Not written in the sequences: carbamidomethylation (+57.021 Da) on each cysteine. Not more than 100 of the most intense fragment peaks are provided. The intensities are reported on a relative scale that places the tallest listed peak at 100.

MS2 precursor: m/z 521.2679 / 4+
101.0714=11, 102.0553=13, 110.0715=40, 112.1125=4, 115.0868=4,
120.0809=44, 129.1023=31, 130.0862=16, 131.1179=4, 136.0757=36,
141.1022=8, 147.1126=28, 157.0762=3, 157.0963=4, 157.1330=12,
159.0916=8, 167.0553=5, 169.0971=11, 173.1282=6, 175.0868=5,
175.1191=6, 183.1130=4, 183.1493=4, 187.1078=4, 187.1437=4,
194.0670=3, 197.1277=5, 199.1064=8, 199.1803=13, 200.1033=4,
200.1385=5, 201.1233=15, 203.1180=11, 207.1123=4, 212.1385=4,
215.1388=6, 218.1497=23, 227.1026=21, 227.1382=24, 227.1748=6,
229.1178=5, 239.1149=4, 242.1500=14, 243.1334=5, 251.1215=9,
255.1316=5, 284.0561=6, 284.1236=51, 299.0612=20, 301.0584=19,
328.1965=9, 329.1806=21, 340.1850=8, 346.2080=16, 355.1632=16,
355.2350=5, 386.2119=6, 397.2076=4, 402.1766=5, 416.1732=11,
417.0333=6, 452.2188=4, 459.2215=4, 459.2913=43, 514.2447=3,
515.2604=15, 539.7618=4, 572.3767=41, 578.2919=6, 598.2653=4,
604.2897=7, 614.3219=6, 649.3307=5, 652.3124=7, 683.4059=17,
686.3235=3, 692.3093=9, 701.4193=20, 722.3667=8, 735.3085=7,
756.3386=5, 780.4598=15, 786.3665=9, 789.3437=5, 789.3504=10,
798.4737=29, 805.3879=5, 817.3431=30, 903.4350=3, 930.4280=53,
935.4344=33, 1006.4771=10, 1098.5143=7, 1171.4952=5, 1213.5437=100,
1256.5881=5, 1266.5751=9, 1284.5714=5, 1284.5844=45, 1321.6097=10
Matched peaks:
m/z 147.1126: y1
m/z 218.1497: y2
m/z 346.2080: y3
m/z 459.2913: y4
m/z 572.3767: y5
m/z 701.4193: y6
m/z 798.4737: y7
m/z 416.1732: b3
m/z 817.3431: b6
m/z 930.4280: b7
m/z 514.2447: b8^2
m/z 1098.5143: b9
m/z 1213.5437: b10
m/z 1284.5844: b11
m/z 129.1023: y1-18
m/z 130.0862: y1-17
m/z 200.1385: y2-18
m/z 201.1233: y2-17
m/z 328.1965: y3-18
m/z 329.1806: y3-17
m/z 683.4059: y6-18
m/z 780.4598: y7-18
m/z 598.2653: b10-18^2
m/z 1266.5751: b11-18
m/z 251.1215: a2
m/z 789.3504: a6
m/z 1256.5881: a11
m/z 141.1022: internal PA-28
m/z 169.0971: internal PA
m/z 199.1064: internal PE-28
m/z 199.1803: internal LL-28
m/z 200.1033: internal QA
m/z 215.1388: internal EL-28
m/z 227.1026: internal PE
m/z 227.1748: internal LL
m/z 239.1149: internal HT
m/z 242.1500: internal LQ
m/z 243.1334: internal EL
m/z 284.1236: internal PAD
m/z 340.1850: internal PEL
m/z 355.1632: internal PADA
m/z 355.2350: internal LLQ
m/z 397.2076: internal LPAD
m/z 402.1766: internal HTY
m/z 515.2604: internal TYHL
m/z 101.0714: imm. Q
m/z 102.0553: imm. E
m/z 110.0715: imm. H
m/z 120.0809: imm. F
m/z 136.0757: imm. Y
Candidates:
#1 FMHTYHLPADAPELLQAK - near certain
Modifications: none
Chemical formula: C96H144N24O26S
Precursor error: +1.0 ppm
Backbone bonds with an ion: 13 of 17
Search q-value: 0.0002
Species: Danio rerio
Precursor neutral mass: 2081.042 Da
Order taken from the database: F1-H3, T4-H6

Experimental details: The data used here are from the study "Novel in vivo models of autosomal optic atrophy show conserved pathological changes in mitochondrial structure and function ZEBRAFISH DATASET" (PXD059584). Source species: Danio rerio. The sample: material: larval heads. Digestion protease: trypsin. Instrument of acquisition: Q Exactive. Processing: isotope clusters collapsed and converted to charge 1; other peaks left as measured.